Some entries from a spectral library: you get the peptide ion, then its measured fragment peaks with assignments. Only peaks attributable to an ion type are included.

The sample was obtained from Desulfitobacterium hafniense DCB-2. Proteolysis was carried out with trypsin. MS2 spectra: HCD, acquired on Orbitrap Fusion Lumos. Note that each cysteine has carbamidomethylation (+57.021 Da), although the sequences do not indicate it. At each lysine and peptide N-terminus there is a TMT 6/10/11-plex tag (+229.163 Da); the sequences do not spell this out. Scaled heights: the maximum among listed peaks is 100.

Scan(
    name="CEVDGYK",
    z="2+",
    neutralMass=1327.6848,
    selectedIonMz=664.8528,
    ms2=[(230.171, 100, "intact tag"), (596.362, 83, "y3"), (733.341, 73, "b4"), (519.245, 49, "b2"), (376.277, 33, "y1"), (390.202, 31, "b1"), (362.207, 27, "a1"), (711.389, 25, "y4"), (491.251, 24, "a2"), (790.362, 20, "b5"), (810.458, 19, "y5"), (618.314, 17, "b3"), (939.500, 14, "y6"), (925.431, 14, "a6"), (953.426, 13, "b6"), (539.341, 10, "y2"), (590.318, 7, "a3"), (136.076, 4, "immonium Y")]
)
Estimated probability: 99%

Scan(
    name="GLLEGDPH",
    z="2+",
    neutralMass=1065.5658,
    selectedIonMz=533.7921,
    ms2=[(814.455, 100, "b6"), (156.078, 87, "y1"), (235.120, 80, "y2-H2O"), (253.131, 62, "y2"), (400.279, 32, "b2"), (513.364, 26, "b3"), (110.072, 24, "immonium H"), (642.407, 21, "b4"), (372.284, 16, "a2"), (699.428, 15, "b5"), (287.193, 14, "b1"), (230.171, 12, "intact tag"), (485.369, 7, "a3"), (614.412, 6, "a4"), (796.445, 3, "b6-H2O"), (259.198, 3, "a1"), (102.055, 1, "immonium E"), (138.067, 1, "y1-H2O"), (671.433, 1, "a5")]
)
Estimated probability: 99%

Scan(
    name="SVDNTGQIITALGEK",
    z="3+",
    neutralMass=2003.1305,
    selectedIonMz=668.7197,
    ms2=[(931.472, 100, "b7"), (562.342, 71, "y3"), (675.427, 28, "y4"), (376.278, 25, "y1"), (847.512, 24, "y6"), (1044.556, 24, "b8"), (803.413, 23, "b6"), (645.343, 21, "b4"), (230.171, 21, "intact tag"), (746.391, 20, "b5"), (531.300, 17, "b3"), (903.477, 15, "a7"), (505.321, 15, "y2"), (746.464, 13, "y5"), (197.129, 9, "int IT-H2O"), (960.596, 8, "y7"), (657.416, 7, "y4-H2O"), (186.088, 6, "int GQ"), (416.273, 5, "b2"), (1016.560, 4, "a8"), (487.310, 4, "y2-H2O"), (317.204, 4, "b1"), (718.396, 4, "a5"), (101.071, 3, "immonium Q"), (215.140, 3, "int IT"), (914.447, 3, "b7-NH3"), (173.093, 3, "int TA"), (728.380, 3, "b5-H2O"), (617.348, 3, "a4"), (145.098, 3, "int TA-CO"), (287.136, 2, "int TGQ"), (1157.640, 2, "b9"), (242.151, 2, "int QI")]
)
Estimated probability: 99%

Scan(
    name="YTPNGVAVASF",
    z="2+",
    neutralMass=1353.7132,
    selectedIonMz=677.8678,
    ms2=[(762.401, 100, "b5"), (932.507, 49, "b7"), (494.284, 38, "b2"), (861.470, 34, "b6"), (833.475, 19, "a6"), (166.087, 17, "y1"), (253.119, 13, "y2"), (393.236, 12, "b1"), (705.380, 9, "b4"), (120.081, 9, "immonium F"), (230.171, 7, "intact tag"), (171.114, 7, "int VA"), (143.119, 7, "int VA-CO"), (1031.576, 6, "b8"), (904.512, 6, "a7"), (734.407, 6, "a5"), (744.391, 5, "b5-H2O"), (159.077, 5, "int AS"), (306.146, 4, "y3-H2O"), (212.104, 4, "int PN"), (466.289, 4, "a2"), (365.241, 3, "a1"), (235.109, 3, "y2-H2O"), (915.481, 3, "b7-NH3"), (844.444, 3, "b6-NH3"), (476.273, 2, "b2-H2O"), (269.126, 2, "int PNG"), (1003.581, 2, "a8"), (1102.614, 1, "b9"), (242.151, 1, "int AVA"), (914.494, 1, "b7-H2O"), (258.146, 1, "int VAS"), (368.194, 1, "int PNGV")]
)
Estimated probability: 99%